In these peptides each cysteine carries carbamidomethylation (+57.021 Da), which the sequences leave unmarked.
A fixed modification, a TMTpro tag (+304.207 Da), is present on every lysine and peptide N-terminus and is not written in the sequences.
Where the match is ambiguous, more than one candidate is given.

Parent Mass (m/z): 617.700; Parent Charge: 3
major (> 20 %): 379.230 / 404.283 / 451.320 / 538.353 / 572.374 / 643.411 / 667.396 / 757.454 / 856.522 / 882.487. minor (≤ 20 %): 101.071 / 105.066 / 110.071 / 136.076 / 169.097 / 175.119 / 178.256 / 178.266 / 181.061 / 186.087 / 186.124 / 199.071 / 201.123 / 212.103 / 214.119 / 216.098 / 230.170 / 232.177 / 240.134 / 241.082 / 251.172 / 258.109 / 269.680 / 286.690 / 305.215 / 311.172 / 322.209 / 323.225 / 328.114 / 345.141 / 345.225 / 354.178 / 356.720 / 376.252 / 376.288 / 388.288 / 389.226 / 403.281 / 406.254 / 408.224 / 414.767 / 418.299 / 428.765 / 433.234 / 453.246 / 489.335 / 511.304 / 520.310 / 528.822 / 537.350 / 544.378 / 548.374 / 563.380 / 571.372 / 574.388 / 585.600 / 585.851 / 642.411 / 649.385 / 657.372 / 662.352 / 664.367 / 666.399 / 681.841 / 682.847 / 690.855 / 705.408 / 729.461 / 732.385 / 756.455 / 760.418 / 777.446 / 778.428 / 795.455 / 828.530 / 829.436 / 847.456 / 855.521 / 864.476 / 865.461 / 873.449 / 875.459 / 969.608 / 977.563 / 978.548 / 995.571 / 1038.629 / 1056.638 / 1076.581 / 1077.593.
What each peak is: {"451.320": "y1", "538.353": "y2", "269.680": "y2++", "667.396": "y3", "795.455": "y4", "882.487": "y5", "995.571": "y6", "404.283": "b1", "572.374": "b3", "643.411": "b4", "757.454": "b5", "856.522": "b6", "969.608": "b7", "1056.638": "b8", "649.385": "y3-H2O", "777.446": "y4-H2O", "778.428": "y4-NH3", "389.226": "y4-H2O++", "864.476": "y5-H2O", "865.461": "y5-NH3", "433.234": "y5-NH3++", "977.563": "y6-H2O", "978.548": "y6-NH3", "1038.629": "b8-H2O", "376.288": "a1", "544.378": "a3", "729.461": "a5", "828.530": "a6", "169.097": "internal PA", "186.087": "internal AN", "186.124": "internal NV-CO", "201.123": "internal LS", "214.119": "internal NV", "216.098": "internal SQ", "240.134": "internal PAA", "258.109": "internal QE", "345.141": "internal SQE", "354.178": "internal PAAN", "453.246": "internal PAANV", "101.071": "Imm-Q", "305.215": "whole tag"}
Suggested sequence: VPAANVLSQESK
Assignment confidence: 99%
Modifications: only the fixed ones | Share of listed intensity explained: 75% | Cleavages seen: 10 of 11 | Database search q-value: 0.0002 | From protein: Isovaleryl-CoA dehydrogenase, mitochondrial (Ivd, Q9JHI5) | Organism: Mus musculus | Precursor neutral mass: 1850.078 Da

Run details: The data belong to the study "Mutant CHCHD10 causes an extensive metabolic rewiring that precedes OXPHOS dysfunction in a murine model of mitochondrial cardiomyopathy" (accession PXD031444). The sample comes from Mus musculus. Conditions of this sample: material: heart. Proteins were proteolysed with trypsin. The instrument in this experiment was Orbitrap Fusion Lumos; ions were fragmented by HCD.